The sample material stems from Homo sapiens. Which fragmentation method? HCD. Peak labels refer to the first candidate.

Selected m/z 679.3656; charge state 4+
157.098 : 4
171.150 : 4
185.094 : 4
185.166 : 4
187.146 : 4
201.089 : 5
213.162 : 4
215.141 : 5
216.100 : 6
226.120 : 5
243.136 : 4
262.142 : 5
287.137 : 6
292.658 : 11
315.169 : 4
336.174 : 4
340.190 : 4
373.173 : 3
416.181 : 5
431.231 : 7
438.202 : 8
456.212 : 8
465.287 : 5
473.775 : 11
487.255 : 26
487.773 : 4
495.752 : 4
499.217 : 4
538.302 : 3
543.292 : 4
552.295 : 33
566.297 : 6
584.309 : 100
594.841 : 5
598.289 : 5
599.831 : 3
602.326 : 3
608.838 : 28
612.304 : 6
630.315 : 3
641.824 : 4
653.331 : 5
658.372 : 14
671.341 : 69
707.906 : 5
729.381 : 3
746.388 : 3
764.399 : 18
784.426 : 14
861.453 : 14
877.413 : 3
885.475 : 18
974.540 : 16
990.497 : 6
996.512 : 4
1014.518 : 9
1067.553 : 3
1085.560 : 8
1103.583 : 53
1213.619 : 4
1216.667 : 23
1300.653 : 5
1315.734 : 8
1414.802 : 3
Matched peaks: 262.14 y_2+; 487.26 y_4+; 584.31 y_5+; 292.66 y_5++; 671.34 y_6+; 336.17 y_6++; 784.43 y_7+; 885.48 y_8+; 1014.52 y_9+; 1085.56 y_10+; 1213.62 y_12+; 1300.65 y_13+; 465.29 b_4+; 764.40 b_7+; 861.45 b_8+; 431.23 b_8++; 974.54 b_9+; 487.77 b_9++; 1103.58 b_10+; 552.30 b_10++; 1216.67 b_11+; 608.84 b_11++; 1315.73 b_12+; 658.37 b_12++; 1414.80 b_13+; 707.91 b_13++; 373.17 y_3-NH3+; 653.33 y_6-H2O+; 996.51 y_9-H2O+; 1067.55 y_10-H2O+; 641.82 y_13-H2O++; 746.39 b_7-H2O+; 543.29 b_10-H2O++; 599.83 b_11-H2O++; 157.10 int(PS-CO); 185.09 int(PS); 185.17 int(LV-CO); 187.15 int(LT-CO); 201.09 int(AE); 213.16 int(LV); 215.14 int(LT); 216.10 int(SGA); 226.12 int(PQ); 243.14 int(LE); 287.14 int(SGAA); 315.17 int(VSGA); 340.19 int(PLE); 438.20 int(PPQN(deam))
Likeliest peptide: LLTHPSDPLELVVSGAAETLSPPQN(deam)K (highly likely)
PTMs: deamidation on N25
Elemental formula: C120H196N30O41
Precursor error: +5.8 ppm
Explained intensity: 88%
Backbone bonds with an ion: 17 of 25
Measured neutral mass: 2713.433 Da
Residues the ladder does not order: L1-H4, P5-D7, G15-A16, P23-Q24, N25-K26